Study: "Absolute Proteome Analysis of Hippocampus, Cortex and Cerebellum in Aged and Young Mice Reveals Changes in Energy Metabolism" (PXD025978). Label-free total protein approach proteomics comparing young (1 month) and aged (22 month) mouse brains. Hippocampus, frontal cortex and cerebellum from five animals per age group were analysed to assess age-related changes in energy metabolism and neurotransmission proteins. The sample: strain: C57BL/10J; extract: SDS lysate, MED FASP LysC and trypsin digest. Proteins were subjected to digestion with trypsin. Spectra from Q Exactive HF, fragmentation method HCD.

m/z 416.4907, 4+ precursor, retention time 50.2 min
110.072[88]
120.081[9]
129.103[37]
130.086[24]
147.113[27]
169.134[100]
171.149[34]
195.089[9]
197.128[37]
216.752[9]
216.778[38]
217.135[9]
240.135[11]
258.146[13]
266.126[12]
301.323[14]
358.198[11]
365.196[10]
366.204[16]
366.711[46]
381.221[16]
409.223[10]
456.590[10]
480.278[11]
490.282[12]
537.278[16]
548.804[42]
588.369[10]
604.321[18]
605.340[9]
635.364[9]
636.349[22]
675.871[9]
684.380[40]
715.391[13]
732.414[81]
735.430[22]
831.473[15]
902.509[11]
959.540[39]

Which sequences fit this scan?
#1 PVVSALHGAVPGRFQK - confident

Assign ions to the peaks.
imm H 110.072, imm F 120.081, y1-H2O 129.103, y1-NH3 130.086, y1 147.113, a2 169.134, int(HG) 195.089, b2 197.128, y2-NH3 258.146, int(HGA) 266.126, y6-NH3^2 358.198, int(HGAV) 365.196, y10^3 366.204, y6^2 366.711, b8^2 381.221, y13^3 456.590, y9^2 480.278, y10^2 548.804, y11^2 605.340, y5 635.364, y13-NH3^2 675.871, y13^2 684.380, y6-NH3 715.391, y6 732.414, y7 831.473, y8 902.509, y9 959.540

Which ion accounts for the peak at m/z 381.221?
The peak at m/z 381.221 belongs to b8^2, i.e. the first 8 residues (PVVSALHG), charge 2+.

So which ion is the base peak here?
The ion a2 gives the peak at m/z 169.134; it corresponds to the first 2 residues (PV), charge 1+, minus CO.

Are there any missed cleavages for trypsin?
Count: 1. Location: after R13.

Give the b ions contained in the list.
b2 and b8.